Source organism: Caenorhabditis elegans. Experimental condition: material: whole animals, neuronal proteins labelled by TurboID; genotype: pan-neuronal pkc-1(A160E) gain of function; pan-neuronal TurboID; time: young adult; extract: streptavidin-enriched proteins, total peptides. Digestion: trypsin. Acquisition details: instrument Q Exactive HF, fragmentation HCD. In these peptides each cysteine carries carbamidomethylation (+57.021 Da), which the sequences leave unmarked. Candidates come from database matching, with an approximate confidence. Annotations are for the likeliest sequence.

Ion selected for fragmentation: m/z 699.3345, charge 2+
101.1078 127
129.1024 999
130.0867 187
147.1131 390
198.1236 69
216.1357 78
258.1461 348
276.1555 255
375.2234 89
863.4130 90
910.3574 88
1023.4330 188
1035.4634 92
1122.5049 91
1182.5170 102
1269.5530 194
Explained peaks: 147.1131 is y1 | 276.1555 is y2 | 375.2234 is y3 | 863.4130 is y7 | 1035.4634 is y9 | 1182.5170 is y10 | 1269.5530 is y11 | 216.1357 is b2 | 910.3574 is b8 | 1023.4330 is b9 | 1122.5049 is b10 | 129.1024 is y1-H2O | 130.0867 is y1-NH3 | 258.1461 is y2-H2O | 198.1236 is b2-H2O | 101.1078 is a1
Likeliest peptide: KSFGN[Deamidated]DEMLVEK
Conf.: 0.98
Error: +0.0 ppm; Intensity explained: 100%; Backbone bonds with an ion: 8 of 11; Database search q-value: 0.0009; From protein: Methylcrotonoyl-CoA carboxylase subunit alpha, mitochondrial (mccc-1, O45430); Residues: 207-218; Protein's organism: Caenorhabditis elegans